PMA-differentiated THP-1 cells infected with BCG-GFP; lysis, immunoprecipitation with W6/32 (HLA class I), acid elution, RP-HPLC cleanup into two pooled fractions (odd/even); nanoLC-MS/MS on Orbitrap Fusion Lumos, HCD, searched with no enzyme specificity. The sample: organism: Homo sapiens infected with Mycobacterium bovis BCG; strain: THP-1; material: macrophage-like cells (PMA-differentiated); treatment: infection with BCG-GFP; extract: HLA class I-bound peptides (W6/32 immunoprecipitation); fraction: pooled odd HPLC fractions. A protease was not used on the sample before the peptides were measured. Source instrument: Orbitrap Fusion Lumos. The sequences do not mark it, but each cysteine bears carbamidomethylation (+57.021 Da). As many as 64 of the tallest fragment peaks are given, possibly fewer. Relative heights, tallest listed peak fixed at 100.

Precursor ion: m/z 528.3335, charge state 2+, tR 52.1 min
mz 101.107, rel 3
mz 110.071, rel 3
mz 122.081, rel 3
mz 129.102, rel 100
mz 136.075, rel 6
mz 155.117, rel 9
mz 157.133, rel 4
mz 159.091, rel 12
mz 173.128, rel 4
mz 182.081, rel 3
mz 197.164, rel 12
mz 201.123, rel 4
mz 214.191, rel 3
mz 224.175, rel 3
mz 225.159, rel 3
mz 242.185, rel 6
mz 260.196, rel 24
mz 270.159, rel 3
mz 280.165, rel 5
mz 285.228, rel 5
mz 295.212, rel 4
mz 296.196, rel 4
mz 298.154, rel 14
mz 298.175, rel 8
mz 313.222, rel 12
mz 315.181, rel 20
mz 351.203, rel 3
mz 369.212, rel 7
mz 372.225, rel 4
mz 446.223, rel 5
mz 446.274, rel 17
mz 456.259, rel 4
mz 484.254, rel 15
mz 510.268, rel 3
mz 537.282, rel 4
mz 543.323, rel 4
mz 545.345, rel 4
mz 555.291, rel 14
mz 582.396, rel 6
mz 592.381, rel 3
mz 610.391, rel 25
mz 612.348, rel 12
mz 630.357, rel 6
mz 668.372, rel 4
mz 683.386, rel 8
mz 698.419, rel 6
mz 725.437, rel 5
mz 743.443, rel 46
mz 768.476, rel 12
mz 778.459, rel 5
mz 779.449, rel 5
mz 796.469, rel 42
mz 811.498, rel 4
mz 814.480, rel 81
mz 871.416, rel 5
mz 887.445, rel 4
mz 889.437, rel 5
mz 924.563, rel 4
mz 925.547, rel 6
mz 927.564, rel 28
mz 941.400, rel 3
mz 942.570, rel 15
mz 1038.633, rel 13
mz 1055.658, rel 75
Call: KIAPTVWKL
Assignment confidence: 99%
Modified residues: none | Molecular formula: C52H86N12O11 | Theoretical neutral mass: 1054.6539 Da | Error: -1.4 ppm | Intensity explained: 65% | Cleavages seen: 7 of 8 | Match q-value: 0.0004 | From protein: Sulfhydryl oxidase 1 (QSOX1, O00391) | Location: 285-293 | Order taken from the database: P4-T5
Annotation: 814.480 y7 | 1055.658 precursor | 743.443 y6 | 796.469 b7 | 927.564 y8 | 610.391 b6 | 260.196 y2 | 315.181 WK internal | 446.274 y3 | 484.254 PTVW internal | 313.222 b3 | 159.091 imm(W) | 768.476 a7 | 612.348 PTVWK internal | 298.175 PTV internal | 369.212 APTV internal | 242.185 b2 | 582.396 a6 | 778.459 b7-H2O | 285.228 a3 | 779.449 b7-NH3 | 280.165 PTV-H2O internal | 725.437 y6-H2O | 296.196 b3-NH3 | 201.123 TV internal | 372.225 y6++ | 173.128 TV-CO internal | 295.212 b3-H2O | 924.563 b8 | 545.345 y4 | 224.175 b2-H2O | 225.159 b2-NH3 | 101.107 a1 | 214.191 a2 | 592.381 b6-H2O